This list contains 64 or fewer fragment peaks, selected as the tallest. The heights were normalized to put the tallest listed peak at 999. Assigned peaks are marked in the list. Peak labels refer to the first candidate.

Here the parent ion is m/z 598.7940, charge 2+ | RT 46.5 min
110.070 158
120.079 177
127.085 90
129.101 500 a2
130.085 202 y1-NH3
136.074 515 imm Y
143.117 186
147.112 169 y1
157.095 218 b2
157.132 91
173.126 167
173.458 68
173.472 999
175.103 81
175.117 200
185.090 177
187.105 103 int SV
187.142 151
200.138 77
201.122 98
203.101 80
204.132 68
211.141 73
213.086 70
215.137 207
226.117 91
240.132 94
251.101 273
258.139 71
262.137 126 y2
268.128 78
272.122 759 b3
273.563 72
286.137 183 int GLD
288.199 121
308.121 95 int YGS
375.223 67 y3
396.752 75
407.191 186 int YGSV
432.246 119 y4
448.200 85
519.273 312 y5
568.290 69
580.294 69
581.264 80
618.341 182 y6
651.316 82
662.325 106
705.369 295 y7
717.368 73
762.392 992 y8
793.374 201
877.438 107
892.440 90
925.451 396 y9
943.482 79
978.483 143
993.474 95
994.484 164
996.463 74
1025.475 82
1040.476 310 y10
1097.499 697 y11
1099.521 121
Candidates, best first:
* VGDYGSVSGLDK	99%
Calculated monoisotopic mass: 1195.5721 Da
Mass error: +1.1 ppm
Measured neutral mass: 1195.573 Da
Order not shown by the fragments: none

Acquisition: The biological material was derived from Labeo rohita. Recorded for this sample: material: intestine tissue; treatment: vehicle (PBS injection); time: 48 hours post infection. The protease here was trypsin. Fragmentation by HCD; spectra measured on Orbitrap Fusion.